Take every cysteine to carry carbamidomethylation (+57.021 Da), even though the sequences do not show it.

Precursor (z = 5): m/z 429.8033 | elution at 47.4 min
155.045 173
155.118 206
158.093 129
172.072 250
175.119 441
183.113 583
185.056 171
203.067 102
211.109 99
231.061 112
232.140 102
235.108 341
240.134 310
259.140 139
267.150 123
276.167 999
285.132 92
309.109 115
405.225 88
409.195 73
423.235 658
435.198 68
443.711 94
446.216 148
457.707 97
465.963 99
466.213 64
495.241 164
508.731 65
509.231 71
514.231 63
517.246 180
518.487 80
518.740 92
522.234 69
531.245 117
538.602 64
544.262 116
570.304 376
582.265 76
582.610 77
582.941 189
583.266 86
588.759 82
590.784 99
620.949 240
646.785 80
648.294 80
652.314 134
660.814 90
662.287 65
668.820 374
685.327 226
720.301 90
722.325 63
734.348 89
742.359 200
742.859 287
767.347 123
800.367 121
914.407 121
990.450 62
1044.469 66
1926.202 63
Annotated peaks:
  175.119 y1
  276.167 y2
  423.235 y3
  570.304 y4
  685.327 y5
  800.367 y6
  522.234 y8++
  668.820 y10++
  446.216 y10+++
  742.359 y11++
  495.241 y11+++
  544.262 y12+++
  582.610 y13+++
  620.949 y14+++
  1044.469 y16++
  172.072 b2
  662.287 b6
  158.093 y1-NH3
  259.140 y2-NH3
  405.225 y3-H2O
  155.045 b2-NH3
  267.150 b3-H2O
  722.325 b12-NH3++
  203.067 int DD-CO
  231.061 int DD
  285.132 int FH
  409.195 int HRD
  742.859 y11++ M+1
Candidate peptides:
1. GNLDDFFHRDKDDFFTR	99%
Formula: C96H133N27O30 | Calculated mass: 2143.9712 Da | Precursor mass error: +4.2 ppm | Bonds covered: 14 of 16 | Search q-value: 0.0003 | From protein: Fibrinogen alpha chain (FGA, P02672) | Protein positions: 500-516 | Precursor neutral mass: 2143.980 Da

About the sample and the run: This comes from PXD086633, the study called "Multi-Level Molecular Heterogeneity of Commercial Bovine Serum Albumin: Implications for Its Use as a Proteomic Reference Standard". The sample material stems from Bos taurus. The sample: material: commercial serum albumin preparation; commercial source: Merck-Sigma; extract: reduced, carbamidomethylated, trypsin digest. Proteolysis: trypsin. Mass spectrometer: Q Exactive. Fragmentation method: HCD.